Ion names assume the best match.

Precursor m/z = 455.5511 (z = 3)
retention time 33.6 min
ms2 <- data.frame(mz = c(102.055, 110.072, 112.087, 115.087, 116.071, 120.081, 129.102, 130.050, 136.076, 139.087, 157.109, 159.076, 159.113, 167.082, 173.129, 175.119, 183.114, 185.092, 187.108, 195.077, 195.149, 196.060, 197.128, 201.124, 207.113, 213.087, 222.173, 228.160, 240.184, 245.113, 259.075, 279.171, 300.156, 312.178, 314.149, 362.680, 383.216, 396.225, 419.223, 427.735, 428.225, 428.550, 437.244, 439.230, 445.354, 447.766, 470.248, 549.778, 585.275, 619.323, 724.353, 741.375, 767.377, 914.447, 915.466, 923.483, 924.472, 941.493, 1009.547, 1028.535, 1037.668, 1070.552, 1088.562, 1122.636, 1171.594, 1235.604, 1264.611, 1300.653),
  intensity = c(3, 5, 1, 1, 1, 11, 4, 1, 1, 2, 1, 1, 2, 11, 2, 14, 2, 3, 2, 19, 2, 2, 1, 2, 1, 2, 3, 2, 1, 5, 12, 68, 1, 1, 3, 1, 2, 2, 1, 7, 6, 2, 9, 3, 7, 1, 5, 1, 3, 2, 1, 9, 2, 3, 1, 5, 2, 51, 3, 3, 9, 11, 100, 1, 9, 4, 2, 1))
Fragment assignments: 102.055 is a1 | 110.072 is Imm-H | 112.087 is Imm-R-NH3 | 120.081 is Imm-F | 157.109 is y1-H2O | 159.076 is int. SA | 173.129 is int. SI-CO | 175.119 is y1 | 183.114 is int. SI-H2O | 201.124 is int. SI | 213.087 is b2-CH4SO | 259.075 is b2-H2O | 312.178 is y2 | 362.680 is y6-NH3++ | 383.216 is y3 | 419.223 is y7-NH3++ | 427.735 is y7++ | 470.248 is y4 | 585.275 is y5 | 724.353 is y6-NH3 | 741.375 is y6 | 923.483 is y8-H2O | 924.472 is y8-NH3 | 941.493 is y8 | 1070.552 is y9-H2O | 1088.562 is y9 | 1171.594 is y10-CH4SO | 1235.604 is y10
Best candidate: EM(+15.99)FSIRDSAHR
Estimated confidence: confident
Next best: none close
Chemical formula: C56H89N19O19S | Mass error: +0.9 ppm | Backbone bonds with an ion: 10 of 10 | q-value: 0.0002 | Stretches of unproven order: none

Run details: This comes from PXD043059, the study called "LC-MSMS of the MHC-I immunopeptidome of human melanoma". The analysed material came from Homo sapiens. The sample: extract: MHC class I immunoprecipitated peptides. Protease treatment was omitted before the peptides were measured. Instrument: orbitrap.